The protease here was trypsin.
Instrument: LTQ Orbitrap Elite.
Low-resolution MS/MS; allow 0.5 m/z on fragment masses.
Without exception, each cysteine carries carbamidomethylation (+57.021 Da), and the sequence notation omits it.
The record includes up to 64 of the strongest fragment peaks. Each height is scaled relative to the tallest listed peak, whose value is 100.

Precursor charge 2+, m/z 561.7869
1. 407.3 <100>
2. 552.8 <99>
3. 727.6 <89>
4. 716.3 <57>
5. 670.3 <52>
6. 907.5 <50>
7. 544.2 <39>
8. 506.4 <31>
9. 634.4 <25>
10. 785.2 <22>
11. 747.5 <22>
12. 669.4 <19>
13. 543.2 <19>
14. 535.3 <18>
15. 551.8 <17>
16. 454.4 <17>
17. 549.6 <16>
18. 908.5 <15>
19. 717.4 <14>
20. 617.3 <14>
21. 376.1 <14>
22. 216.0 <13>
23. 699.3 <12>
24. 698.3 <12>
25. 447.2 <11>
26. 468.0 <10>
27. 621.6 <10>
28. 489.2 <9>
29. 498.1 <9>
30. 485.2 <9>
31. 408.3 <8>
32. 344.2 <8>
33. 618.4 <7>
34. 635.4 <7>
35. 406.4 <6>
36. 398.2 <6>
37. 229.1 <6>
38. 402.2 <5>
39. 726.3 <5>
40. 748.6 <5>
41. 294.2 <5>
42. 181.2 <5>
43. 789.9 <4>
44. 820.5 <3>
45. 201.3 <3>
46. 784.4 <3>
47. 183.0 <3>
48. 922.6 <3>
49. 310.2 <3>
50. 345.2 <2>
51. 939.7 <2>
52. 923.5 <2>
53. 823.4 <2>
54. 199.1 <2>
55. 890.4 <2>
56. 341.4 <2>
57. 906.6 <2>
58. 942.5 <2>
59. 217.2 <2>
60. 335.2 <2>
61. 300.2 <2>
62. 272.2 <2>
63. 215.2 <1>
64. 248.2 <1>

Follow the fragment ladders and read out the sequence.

Precursor m/z 561.7869, charge 2+, neutral mass 1121.559 Da.

y ladder (C-terminus first), start = water + proton (19.018):
y(n) 181.2: +162.2 = a gap that this step does not resolve
y(n) 310.2: +129.0 = E
y(n) 407.3: +97.1 = P
y(n) 506.4: +99.1 = V
y(n) 634.4: +128.0 = K/Q
y(n) 747.5: +113.1 = L/I
y(n) 907.5: +160.0 = C(+57.02)
What remains between the final y ion and the whole peptide (MH+)? 215.1 = a mass that would fit K/Q + S, or N + T

b ladder (N-terminus first), start = proton (1.007):
b2 216.0: +215.0 = a mass that would fit K/Q + S, or N + T
b3 376.1: +160.1 = C(+57.02)
b4 489.2: +113.1 = L/I
b5 617.3: +128.1 = K/Q
b6 716.3: +99.0 = V
b8 942.5: +226.2 = a mass that would fit E + P, or L/I + L/I
Gap between the last b ion and the whole peptide (MH+, less water): 162.1 = a gap that this step does not resolve

Sequence with mass gaps: <gap 215.0>CL(K/Q)VPE<gap 162.2>. L stands for leucine or isoleucine, which have the same mass.

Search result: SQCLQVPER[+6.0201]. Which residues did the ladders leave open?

215.0 Da is SQ, whose residues add up to 215.091.
162.2 Da is R[+6.0201], whose residues add up to 162.121.
The peptide's calculated mass is 1121.559 Da.

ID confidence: 99%
Labelled peaks: 181.2 (y1+) | 310.2 (y2+) | 407.3 (y3+) | 506.4 (y4+) | 634.4 (y5+) | 747.5 (y6+) | 907.5 (y7+) | 454.4 (y7++) | 216.0 (b2+) | 376.1 (b3+) | 489.2 (b4+) | 617.3 (b5+) | 716.3 (b6+) | 942.5 (b8+) | 199.1 (b2-NH3+) | 698.3 (b6-H2O+) | 699.3 (b6-NH3+) | 552.8 (precursor-H2O++) | 408.3 (y3+ isotope) | 618.4 (b5+ isotope) | 635.4 (y5+ isotope) | 717.4 (b6+ isotope) | 748.6 (y6+ isotope) | 908.5 (y7+ isotope)